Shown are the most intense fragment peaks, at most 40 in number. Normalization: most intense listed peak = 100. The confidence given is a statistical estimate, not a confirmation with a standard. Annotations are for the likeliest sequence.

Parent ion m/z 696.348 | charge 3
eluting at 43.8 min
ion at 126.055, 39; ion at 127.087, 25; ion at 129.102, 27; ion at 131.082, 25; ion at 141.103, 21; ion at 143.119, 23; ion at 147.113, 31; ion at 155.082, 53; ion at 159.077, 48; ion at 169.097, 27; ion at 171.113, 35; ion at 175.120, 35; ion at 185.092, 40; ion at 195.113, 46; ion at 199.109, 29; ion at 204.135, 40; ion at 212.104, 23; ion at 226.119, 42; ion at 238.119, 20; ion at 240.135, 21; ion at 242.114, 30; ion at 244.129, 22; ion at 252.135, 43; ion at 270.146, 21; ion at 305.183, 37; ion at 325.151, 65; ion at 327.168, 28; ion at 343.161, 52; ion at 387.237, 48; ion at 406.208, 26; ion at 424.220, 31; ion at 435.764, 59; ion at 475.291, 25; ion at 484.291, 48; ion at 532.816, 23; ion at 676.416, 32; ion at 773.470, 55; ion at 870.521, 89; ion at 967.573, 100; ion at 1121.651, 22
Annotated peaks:
- y1, 147.113
- y2, 204.135
- y3, 305.183
- y5, 475.291
- b2, 159.077
- y1-H2O, 129.102
- b3-H2O, 242.114
- b4-H2O, 343.161
- a2, 131.082
Peptide: SATTVPSGPGAAEQTQEGLTGK
Confidence: low, 60%
Probably co-isolated: TPAGPPPPPPPPLR/2 at m/z 695.89, with y1 175.120, b2 199.109, b3 270.146, b4 327.168, b5 424.220, y6 676.416, y7 773.470, y8 870.521, y9 967.573, y11 1121.651

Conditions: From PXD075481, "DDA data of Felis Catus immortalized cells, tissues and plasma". Species of origin: Felis catus. Experimental condition: material: brain tissue; health: healthy. The proteins underwent trypsin digestion. Data were collected with HCD fragmentation on Q Exactive HF.